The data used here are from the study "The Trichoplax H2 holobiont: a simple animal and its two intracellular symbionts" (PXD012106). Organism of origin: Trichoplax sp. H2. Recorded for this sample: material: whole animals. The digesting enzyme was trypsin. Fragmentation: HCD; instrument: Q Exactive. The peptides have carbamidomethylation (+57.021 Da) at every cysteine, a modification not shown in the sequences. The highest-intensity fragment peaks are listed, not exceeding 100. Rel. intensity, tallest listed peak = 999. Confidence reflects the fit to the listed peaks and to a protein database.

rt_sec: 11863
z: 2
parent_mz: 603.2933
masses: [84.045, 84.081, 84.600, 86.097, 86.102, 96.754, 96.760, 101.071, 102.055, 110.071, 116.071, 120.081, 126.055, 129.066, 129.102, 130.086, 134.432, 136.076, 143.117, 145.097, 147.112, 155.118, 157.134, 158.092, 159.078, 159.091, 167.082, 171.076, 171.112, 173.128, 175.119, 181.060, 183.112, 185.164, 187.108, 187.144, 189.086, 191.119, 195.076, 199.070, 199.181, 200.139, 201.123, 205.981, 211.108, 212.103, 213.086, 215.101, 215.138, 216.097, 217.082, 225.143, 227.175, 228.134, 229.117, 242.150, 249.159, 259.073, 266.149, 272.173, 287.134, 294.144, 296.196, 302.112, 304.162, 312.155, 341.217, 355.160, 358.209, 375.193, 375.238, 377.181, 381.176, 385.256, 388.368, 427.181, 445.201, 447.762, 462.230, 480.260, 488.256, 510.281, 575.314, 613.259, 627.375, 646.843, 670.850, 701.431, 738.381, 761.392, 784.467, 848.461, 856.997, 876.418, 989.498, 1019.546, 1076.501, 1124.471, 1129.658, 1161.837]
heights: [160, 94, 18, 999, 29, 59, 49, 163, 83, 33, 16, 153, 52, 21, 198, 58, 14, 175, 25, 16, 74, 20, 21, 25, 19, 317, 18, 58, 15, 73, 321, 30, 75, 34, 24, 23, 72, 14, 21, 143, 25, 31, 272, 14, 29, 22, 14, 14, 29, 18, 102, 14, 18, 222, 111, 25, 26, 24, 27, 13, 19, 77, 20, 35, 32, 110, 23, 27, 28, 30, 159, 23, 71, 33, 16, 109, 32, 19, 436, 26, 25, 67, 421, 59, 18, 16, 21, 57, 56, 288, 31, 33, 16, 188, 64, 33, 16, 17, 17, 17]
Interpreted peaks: 175.119 is y_1, 304.162 is y_2, 462.230 is y_4, 575.314 is y_5, 761.392 is y_6, 876.418 is y_7, 989.498 is y_8, 217.082 is b_2, 158.092 is y_1-NH3, 287.134 is y_2-NH3, 199.070 is b_2-H2O, 312.155 is b_3-H2O, 427.181 is b_4-H2O, 613.259 is b_5-H2O, 102.055 is a_1, 189.086 is a_2, 159.078 is internal SA, 173.128 is internal SL-CO, 183.112 is internal SL-H2O, 201.123 is internal SL, 229.117 is internal LD, 302.112 is internal DW, 84.045 is immonium E-H2O, 86.097 is immonium L/I, 159.091 is immonium W
Assignment: ESLDWLSAER
Match confidence: very strong
Mods: none; Formula: C52H80N14O19; Calculated mass: 1204.5724 Da; Matched intensity: 59%; Cleavages seen: 7 of 9; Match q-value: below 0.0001; Protein match: adenosine deaminase (TRIADDRAFT_61081, B3S9Z6); Residues: 293-302; Neutral mass: 1204.572 Da